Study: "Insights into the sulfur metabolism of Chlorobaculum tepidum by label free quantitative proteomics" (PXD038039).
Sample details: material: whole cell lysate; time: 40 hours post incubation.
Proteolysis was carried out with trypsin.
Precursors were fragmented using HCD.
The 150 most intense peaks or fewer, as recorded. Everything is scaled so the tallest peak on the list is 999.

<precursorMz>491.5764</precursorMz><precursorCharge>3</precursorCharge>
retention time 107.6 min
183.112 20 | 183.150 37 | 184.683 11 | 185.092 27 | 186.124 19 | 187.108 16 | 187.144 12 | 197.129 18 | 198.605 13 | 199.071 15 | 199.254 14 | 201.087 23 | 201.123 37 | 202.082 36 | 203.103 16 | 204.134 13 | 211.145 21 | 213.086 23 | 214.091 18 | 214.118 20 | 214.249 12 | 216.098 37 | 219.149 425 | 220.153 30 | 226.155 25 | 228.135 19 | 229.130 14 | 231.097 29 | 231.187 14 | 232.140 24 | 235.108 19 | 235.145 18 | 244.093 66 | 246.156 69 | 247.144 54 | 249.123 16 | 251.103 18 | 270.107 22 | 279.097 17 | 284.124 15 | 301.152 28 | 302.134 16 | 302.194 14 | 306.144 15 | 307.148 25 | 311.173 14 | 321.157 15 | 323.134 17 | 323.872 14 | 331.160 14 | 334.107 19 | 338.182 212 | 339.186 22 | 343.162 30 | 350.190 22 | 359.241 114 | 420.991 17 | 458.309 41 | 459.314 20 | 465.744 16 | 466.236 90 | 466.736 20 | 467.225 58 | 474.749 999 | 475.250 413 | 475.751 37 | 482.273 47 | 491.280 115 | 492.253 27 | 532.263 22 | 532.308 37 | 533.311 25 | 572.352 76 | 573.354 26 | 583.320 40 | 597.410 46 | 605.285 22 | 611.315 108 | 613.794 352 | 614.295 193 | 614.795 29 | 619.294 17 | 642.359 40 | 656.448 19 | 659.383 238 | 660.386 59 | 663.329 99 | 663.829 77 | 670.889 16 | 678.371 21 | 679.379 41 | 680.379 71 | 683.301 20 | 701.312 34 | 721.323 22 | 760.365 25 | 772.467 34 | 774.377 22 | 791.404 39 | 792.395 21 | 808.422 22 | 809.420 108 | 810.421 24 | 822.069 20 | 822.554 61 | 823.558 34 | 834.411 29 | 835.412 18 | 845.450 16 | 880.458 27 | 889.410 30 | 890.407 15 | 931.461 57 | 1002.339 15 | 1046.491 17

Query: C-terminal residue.
Arginine, symbol R.

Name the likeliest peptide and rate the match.
FVYDPLRDEYR
Confidence: 99%
Alternative assignments: n/a

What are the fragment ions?
183.150 (int PL-CO); 185.092 (int DP-CO); 211.145 (int PL); 213.086 (int DP); 219.149 (a2); 220.153 (a2 13C); 247.144 (b2); 251.103 (int YD-CO); 279.097 (int YD); 321.157 (y2-NH3); 338.182 (y2); 339.186 (y2 13C); 465.744 (y7-H2O++); 466.236 (y7-NH3++); 466.736 (y7-NH3++ 13C); 467.225 (y3); 474.749 (y7++); 475.250 (y7++ 13C); 475.751 (y7++ 13C2); 482.273 (int DPLR); 532.263 (y8++); 605.285 (y9-NH3++); 611.315 (int PLRDE); 613.794 (y9++); 614.295 (y9++ 13C); 614.795 (y9++ 13C2); 663.329 (y10++); 663.829 (y10++ 13C); 721.323 (y5-NH3); 774.377 (int PLRDEY); 834.411 (y6-NH3); 835.412 (y6-NH3 13C); 931.461 (y7-NH3); 1046.491 (y8-NH3)

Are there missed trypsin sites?
Cleavage did not occur after R7; the total is 1.

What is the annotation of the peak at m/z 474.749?
m/z 474.749 is assigned as y7++, that is, the last 7 residues (PLRDEYR), charge 2+.

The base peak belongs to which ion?
The peak at m/z 474.749 comes from y7++, that is, the last 7 residues (PLRDEYR), charge 2+.

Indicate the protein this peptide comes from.
Hydroxyneurosporene dehydrogenase (crtC, Q9F723), residues 114 to 124.